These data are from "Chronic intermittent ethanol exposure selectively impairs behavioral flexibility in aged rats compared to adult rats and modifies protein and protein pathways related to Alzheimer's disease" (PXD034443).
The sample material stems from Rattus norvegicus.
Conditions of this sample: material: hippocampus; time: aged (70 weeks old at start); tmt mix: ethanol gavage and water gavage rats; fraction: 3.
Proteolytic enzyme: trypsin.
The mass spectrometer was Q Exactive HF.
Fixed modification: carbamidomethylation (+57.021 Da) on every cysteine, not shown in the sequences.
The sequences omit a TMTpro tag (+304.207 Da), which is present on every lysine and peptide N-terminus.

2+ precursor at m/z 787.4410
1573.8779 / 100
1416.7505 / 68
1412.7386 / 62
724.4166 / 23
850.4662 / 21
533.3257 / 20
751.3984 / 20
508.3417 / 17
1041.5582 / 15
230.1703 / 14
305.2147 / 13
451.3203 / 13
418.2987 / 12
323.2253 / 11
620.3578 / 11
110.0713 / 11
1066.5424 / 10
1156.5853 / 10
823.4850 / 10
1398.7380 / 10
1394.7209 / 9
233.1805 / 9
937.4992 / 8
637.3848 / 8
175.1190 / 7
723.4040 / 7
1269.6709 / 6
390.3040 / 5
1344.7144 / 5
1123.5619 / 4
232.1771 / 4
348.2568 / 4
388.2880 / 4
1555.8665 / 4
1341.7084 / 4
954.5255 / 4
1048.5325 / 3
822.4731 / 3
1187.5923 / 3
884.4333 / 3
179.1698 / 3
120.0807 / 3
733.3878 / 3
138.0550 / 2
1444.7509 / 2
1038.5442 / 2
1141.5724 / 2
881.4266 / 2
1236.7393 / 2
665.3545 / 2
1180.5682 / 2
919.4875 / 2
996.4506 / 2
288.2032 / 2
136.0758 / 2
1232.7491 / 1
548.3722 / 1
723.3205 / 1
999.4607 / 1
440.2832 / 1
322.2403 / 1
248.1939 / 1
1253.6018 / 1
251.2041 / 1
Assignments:
whole tag	305.2147
a1	390.3040
b1	418.2987
y1	451.3203
y2	508.3417
b2	533.3257
b3	620.3578
y3	637.3848
a4	723.4040
y4	724.4166
b4-H2O	733.3878
b4	751.3984
a5	822.4731
y5	823.4850
b5	850.4662
b6-H2O	919.4875
b6	937.4992
y6	954.5255
a7	1038.5442
y7	1041.5582
b7-H2O	1048.5325
b7	1066.5424
b8	1123.5619
y8	1156.5853
p	1573.8779
Leading candidate: LDSMVSEGK - secure, 99%
Elemental formula: C55[13C]14H118N12[15N]4O22S
Monoisotopic mass: 1572.8678 Da
Precursor mass error: -0.2 ppm
Share of listed intensity explained: 55%
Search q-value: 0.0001
Precursor neutral mass: 1572.867 Da